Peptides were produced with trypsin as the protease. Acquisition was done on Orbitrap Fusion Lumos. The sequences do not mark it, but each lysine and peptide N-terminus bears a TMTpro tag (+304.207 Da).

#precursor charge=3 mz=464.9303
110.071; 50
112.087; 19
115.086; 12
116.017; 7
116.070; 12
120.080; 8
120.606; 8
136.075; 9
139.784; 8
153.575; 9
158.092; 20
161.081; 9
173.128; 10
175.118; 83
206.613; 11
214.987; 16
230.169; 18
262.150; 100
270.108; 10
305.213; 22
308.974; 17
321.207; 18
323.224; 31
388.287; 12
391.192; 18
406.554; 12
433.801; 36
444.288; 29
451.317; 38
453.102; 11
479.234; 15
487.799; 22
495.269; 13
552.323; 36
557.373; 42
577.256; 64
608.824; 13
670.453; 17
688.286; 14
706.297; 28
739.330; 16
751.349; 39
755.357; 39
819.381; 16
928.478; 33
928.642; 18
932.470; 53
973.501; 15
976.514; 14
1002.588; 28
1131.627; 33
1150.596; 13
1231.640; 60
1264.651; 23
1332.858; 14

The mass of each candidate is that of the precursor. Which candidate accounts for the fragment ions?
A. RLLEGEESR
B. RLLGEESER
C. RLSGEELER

The answer is RLLEGEESR, option A. Matched b and y ions by option: 9 for A, 6 for B and 3 for C.

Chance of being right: 0.99
Explained peaks: 175.118 y1 +R, 262.150 y2 +S, 391.192 y3 +E, 577.256 y5 +GE, 706.297 y6 +E, 819.381 y7 +L, 932.470 y8 +L, 1002.588 b6, 1131.627 b7 +E, 158.092 y1-17, 688.286 y6-18, 557.373 b2-17, 670.453 b3-17, 112.087 imm. R-17, 305.213 cleaved tag